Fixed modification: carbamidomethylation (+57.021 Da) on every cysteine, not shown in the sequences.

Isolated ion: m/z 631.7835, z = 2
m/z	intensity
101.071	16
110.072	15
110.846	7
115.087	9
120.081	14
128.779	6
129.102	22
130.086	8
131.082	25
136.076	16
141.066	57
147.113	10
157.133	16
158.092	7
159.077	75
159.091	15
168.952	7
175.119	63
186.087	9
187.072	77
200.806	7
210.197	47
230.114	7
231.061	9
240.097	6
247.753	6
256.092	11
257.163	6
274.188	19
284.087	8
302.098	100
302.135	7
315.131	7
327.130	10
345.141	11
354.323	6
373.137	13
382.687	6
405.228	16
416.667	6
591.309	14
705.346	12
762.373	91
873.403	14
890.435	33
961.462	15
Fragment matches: imm Q at 101.071, y1-NH3 at 158.092, a2 at 159.077, imm W at 159.091, y1 at 175.119, int. QG at 186.087, b2 at 187.072, int. DD at 231.061, y2-NH3 at 257.163, y2 at 274.188, b3-H2O at 284.087, b3 at 302.098, int. DAQ at 315.131, a4 at 345.141, b4 at 373.137, y3 at 405.228, y4 at 591.309, y5 at 705.346, y6 at 762.373, y7-NH3 at 873.403, y7 at 890.435, y8 at 961.462
Candidate peptides:
- ADDAQGNWMVR [99%]
Elemental formula: C52H79N17O18S | Calculated monoisotopic mass: 1261.5510 Da | Precursor mass error: +1.2 ppm | Explained intensity: 66% | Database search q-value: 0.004 | Source protein: OmpW family protein (ompW2, Q0K538) | Protein's organism: Cupriavidus necator | Specificity: one end was not made by the enzyme | Order not fixed by the main ion series: A1-D2

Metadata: organism=Cupriavidus necator H16. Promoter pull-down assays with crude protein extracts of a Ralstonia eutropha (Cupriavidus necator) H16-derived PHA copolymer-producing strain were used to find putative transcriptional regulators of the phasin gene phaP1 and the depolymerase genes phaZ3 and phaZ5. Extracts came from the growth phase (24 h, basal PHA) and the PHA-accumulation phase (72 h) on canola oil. Biotinylated promoter DNA on streptavidin magnetic beads pulled down proteins from French-press lysates. Eluates were separated by SDS-PAGE, then in-gel reduced, alkylated and trypsin-digested, and desalted on C18 StageTips. Analysis used a 50 cm C18 nanoLC column on a Q Exactive HF, DDA top10 HCD. Sample conditions: strain: Re2058/pCB113 (derived from H16); material: promoter pull-down eluate from crude protein extract; medium: mineral salts medium with canola oil and urea; treatment: promoter DNA pull-down. Cleaved with trypsin. Analysis was carried out on Q Exactive HF. Fragment peaks have been charge-reduced to 1+ wherever their charge could be determined.